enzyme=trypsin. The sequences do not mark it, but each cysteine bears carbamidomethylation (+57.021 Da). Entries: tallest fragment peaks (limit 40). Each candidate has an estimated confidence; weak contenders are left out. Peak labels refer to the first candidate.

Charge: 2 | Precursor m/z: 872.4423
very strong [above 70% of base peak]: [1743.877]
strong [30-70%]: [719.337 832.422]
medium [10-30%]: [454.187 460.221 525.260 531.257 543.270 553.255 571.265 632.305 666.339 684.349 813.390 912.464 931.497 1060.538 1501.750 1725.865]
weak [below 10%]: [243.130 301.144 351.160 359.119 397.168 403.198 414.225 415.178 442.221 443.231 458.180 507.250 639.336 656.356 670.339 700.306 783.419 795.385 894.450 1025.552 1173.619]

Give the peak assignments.
403.198 y3, 460.221 y4, 531.257 y5, 632.305 y6, 719.337 y7, 832.422 y8, 931.497 y9, 1060.538 y10, 1173.619 y11, 1501.750 y15, 243.130 b2, 415.178 b4, 571.265 b6, 684.349 b7, 813.390 b8, 912.464 b9, 1025.552 b10, 656.356 y13-H2O++, 397.168 b4-H2O, 454.187 b5-H2O, 553.255 b6-H2O, 666.339 b7-H2O, 795.385 b8-H2O, 894.450 b9-H2O, 543.270 a6, 1743.877 p

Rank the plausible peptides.
EIGDGVIEVLSTAGNNR
Estimated probability: 99%
Alternative assignments: nothing close

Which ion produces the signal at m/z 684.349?
For m/z 684.349, the assignment is b7: the first 7 residues (EIGDGVI), charge 1+.